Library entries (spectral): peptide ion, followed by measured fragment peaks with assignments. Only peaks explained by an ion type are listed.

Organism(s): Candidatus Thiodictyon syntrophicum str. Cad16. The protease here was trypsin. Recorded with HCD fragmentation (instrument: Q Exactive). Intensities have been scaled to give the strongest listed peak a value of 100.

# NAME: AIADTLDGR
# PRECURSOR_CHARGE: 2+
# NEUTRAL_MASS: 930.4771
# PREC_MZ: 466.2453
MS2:
(157.134,100) a2
(158.093,3) y1-NH3
(185.129,24) b2
(187.071,2) internal AD
(232.140,57) y2
(256.165,3) b3
(288.120,5) internal ADT
(347.168,13) y3
(460.252,5) y4
(561.301,34) y5
(676.327,17) y6
(729.356,5) y7-H2O
(747.364,97) y7
//
Confidence: near certain, 99%

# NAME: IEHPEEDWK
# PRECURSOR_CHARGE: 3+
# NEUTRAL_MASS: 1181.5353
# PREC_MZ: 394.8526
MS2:
(129.102,20) y1-H2O
(130.087,21) y1-NH3
(147.113,20) y1
(159.092,46) imm(W)
(215.139,4) a2
(315.182,5) y2-H2O
(316.165,23) y2-NH3
(333.192,100) y2
(356.146,25) internal PEE
(362.183,6) b3-H2O
(374.119,5) internal EED
(380.193,25) b3
(402.182,3) y6++
(448.219,11) y3
(470.714,4) y7++
(471.173,85) internal PEED
(526.227,5) y8-H2O++
(577.262,12) y4
(657.254,17) internal PEEDW
(688.293,4) y5-H2O
(706.304,11) y5
(735.333,4) b6
(803.358,87) y6
//
Confidence: near certain, 99%